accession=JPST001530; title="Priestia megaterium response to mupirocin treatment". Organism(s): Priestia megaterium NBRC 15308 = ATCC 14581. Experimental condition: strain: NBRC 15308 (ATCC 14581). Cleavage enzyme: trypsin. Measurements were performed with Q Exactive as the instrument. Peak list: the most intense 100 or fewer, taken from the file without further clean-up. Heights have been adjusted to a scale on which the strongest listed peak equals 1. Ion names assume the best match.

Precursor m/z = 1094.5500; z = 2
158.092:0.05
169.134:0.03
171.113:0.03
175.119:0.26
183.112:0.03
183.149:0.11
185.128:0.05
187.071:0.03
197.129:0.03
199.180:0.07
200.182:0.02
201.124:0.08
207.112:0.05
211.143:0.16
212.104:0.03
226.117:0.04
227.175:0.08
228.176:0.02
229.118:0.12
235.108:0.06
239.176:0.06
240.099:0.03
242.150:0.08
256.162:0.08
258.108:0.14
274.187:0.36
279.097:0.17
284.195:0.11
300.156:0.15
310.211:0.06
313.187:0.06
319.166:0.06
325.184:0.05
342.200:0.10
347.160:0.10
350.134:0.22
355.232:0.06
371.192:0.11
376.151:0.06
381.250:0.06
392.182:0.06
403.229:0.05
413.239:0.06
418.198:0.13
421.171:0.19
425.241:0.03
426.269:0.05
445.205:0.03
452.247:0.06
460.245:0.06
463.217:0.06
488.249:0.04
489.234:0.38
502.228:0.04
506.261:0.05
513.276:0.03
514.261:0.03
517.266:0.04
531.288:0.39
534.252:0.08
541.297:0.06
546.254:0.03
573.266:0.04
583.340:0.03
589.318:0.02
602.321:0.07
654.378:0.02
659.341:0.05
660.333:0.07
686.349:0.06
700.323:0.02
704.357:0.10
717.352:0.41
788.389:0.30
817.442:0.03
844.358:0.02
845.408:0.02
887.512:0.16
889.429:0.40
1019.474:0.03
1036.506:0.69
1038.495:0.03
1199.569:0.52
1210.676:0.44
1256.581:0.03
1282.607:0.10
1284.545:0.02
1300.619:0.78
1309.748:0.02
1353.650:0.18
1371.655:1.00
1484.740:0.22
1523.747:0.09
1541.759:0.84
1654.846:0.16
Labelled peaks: [(175.12, "y1 +R"), (274.19, "y2 +V"), (403.23, "y3 +E"), (531.29, "y4 +Q"), (660.33, "y5 +E"), (717.35, "y6 +G"), (788.39, "y7 +A"), (889.43, "y8 +T"), (1036.51, "y9 +F"), (1199.57, "y10 +Y"), (1300.62, "y11 +T"), (1371.66, "y12 +A"), (1484.74, "y13 +L"), (1541.76, "y14 +G"), (1654.85, "y15 +L"), (421.17, "b4"), (534.25, "b5 +L"), (704.36, "b7 +LG"), (817.44, "b8 +L"), (158.09, "y1-NH3"), (513.28, "y4-H2O"), (514.26, "y4-NH3"), (700.32, "y6-NH3"), (1019.47, "y9-NH3"), (1282.61, "y11-H2O"), (1353.65, "y12-H2O"), (1523.75, "y14-H2O"), (686.35, "b7-H2O"), (506.26, "a5"), (171.11, "internal LG"), (185.13, "internal LA"), (187.07, "internal GE"), (199.18, "internal LL-CO"), (201.12, "internal DL-CO"), (207.11, "internal AY-CO"), (227.18, "internal LL"), (229.12, "internal DL"), (235.11, "internal AY"), (240.10, "internal EQ-H2O"), (242.15, "internal GLA"), (258.11, "internal EQ"), (279.10, "internal YD"), (284.20, "internal LLG"), (342.20, "internal DLL"), (350.13, "internal AYD"), (355.23, "internal LGLA"), (392.18, "internal YDL"), (463.22, "internal AYDL"), (200.18, "internal LL-CO isotope"), (228.18, "internal LL isotope")]
Likeliest peptide: AAYDLLGLATYFTAGEQEVR
Assignment confidence: 0.95
Alternatives: none
Error: +0.3 ppm
Share of listed intensity explained: 74%
Bonds covered: 16 of 19
Source protein: Ribosome-binding ATPase YchF (ychF, A0A0B6ALM3)
Protein's organism: Priestia megaterium
Precursor neutral mass: 2187.085 Da